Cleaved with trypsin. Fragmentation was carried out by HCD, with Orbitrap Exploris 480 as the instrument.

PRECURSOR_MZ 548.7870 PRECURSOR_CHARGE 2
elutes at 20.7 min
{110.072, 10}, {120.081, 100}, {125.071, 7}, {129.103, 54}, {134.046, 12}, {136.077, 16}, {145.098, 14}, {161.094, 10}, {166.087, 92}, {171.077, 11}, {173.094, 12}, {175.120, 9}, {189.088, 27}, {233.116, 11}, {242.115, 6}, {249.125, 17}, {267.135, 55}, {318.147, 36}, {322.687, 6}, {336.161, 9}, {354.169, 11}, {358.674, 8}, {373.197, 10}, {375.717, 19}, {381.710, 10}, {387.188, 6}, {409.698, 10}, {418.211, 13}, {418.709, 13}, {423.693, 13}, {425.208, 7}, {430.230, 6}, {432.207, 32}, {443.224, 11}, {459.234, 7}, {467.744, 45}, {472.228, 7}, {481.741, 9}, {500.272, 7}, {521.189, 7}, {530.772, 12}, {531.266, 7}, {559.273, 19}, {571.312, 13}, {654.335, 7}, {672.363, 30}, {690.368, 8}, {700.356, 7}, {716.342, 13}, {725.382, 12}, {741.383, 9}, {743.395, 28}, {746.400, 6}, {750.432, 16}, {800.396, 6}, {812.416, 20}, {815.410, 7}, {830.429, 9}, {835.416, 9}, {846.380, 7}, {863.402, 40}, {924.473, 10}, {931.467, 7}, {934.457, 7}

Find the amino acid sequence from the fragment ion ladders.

A precursor at m/z 548.7870 with charge 2+ means a neutral mass of 1095.559 Da.

y series read C-terminus first; origin at water plus a proton (19.018):
y1 166.087: +147.069 = F
y2 267.135: +101.048 = T
y3 354.169: +87.034 = S
y4 425.208: +71.039 = A
y(n) 924.473: +499.265 = residues left unassigned
From the last y ion to the whole peptide (MH+): 172.09 = possibly A + T (order not shown)

Series: b; read from: N-terminus; start: a proton (1.007):
b2 173.094: +172.087 = possibly A + T (order not shown)
b4 430.230: +257.136 = possibly A + W, or E + K, or R + T (order not shown)
b5 559.273: +129.043 = E
b6 672.363: +113.090 = L/I
b7 743.395: +71.032 = A
b8 830.429: +87.034 = S
b9 931.467: +101.038 = T
What is left from the last b ion to MH+ less water: 147.09 = F

Reading, N- to C-terminus: [172.087][257.136]ELASTF (unresolved stretches are given as masses). Any L could be I.

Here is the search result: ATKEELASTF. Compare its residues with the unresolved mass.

172.087: AT, 172.085 by calculation
257.136: KE, 257.138 by calculation
Its calculated mass is 1095.545 Da, and the precursor gives 1095.559.

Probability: 90%
Ions assigned:
120.081  immonium F
145.098  a2
161.094  internal ST-CO
166.087  y1
171.077  internal ST-H2O
173.094  b2
189.088  internal ST
249.125  y2-H2O
267.135  y2
336.161  y3-H2O
354.169  y3
387.188  internal KEE
425.208  y4
430.230  b4
500.272  internal KEEL
559.273  b5
654.335  b6-H2O
672.363  b6
725.382  b7-H2O
743.395  b7
812.416  b8-H2O
830.429  b8
924.473  y8
931.467  b9